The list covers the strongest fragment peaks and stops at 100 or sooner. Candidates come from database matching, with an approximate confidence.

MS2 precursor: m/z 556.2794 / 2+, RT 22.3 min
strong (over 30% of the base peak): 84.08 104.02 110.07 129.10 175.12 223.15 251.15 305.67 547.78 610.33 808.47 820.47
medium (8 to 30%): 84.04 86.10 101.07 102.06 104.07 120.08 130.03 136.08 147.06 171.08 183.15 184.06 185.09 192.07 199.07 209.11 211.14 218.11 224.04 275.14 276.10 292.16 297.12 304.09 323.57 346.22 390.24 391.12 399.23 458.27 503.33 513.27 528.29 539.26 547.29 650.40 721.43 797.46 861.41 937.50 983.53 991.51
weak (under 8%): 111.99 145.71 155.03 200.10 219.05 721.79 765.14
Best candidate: C(pam)ESAFLSKR (confidence 0.99)
Elemental formula: C47H78N14O15S
Mass error: -4.4 ppm
Explained intensity: 28%
Backbone bonds with an ion: 7 of 8
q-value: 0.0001
Protein match: Large ribosomal subunit protein eL24 (Rpl24, Q8BP67)
Protein positions: 36-44
Neutral mass: 1110.544 Da
Peak labels: imm(E-18) (84.04), imm(K-17) (84.08), imm(L/I) (86.10), imm(E) (102.06), imm(F) (120.08), a1 (147.06), y1 (175.12), a2 (276.10), b2 (304.09), y3 (390.24), b3 (391.12), y4 (503.33), y5 (650.40), y6 (721.43), y7 (808.47), y8 (937.50)

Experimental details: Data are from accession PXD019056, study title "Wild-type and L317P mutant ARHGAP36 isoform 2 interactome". Species: Mus musculus. enzyme=trypsin.